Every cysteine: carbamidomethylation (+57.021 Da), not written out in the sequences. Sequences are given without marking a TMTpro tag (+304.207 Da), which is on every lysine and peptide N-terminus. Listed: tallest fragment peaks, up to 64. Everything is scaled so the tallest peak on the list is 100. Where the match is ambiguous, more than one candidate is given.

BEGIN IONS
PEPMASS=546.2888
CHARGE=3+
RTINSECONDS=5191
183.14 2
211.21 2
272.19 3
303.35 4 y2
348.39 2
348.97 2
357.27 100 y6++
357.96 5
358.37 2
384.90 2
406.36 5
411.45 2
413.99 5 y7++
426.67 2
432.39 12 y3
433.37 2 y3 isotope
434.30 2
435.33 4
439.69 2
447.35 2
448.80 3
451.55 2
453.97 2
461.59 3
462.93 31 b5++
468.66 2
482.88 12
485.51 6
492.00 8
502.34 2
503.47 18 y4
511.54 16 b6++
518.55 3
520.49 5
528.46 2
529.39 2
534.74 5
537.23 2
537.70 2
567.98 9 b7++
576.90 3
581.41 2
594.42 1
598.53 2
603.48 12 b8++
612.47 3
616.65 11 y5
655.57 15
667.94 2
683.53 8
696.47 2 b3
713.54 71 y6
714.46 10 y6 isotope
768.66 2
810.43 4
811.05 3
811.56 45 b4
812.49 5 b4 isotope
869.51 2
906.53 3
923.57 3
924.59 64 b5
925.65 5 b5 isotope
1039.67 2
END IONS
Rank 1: EFDDLPLAEQR
How sure: 0.99
PTMs: only the fixed ones
Calculated mass: 1635.8429 Da
Matched intensity: 73%
Backbone bonds with an ion: 7 of 10
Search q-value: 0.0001
Species: Mus musculus
Measured neutral mass: 1635.845 Da

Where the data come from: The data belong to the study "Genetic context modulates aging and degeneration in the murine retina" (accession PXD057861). Sample: Mus musculus. Experimental condition: material: retina; mixed conditions: nine mouse strains at 4, 12 and 18 months, both sexes, plus pooled carrier channel. Enzyme: trypsin. Tandem mass spectra were obtained on Orbitrap Eclipse by means of CID fragmentation. Low-resolution MS/MS; allow 0.5 m/z on fragment masses.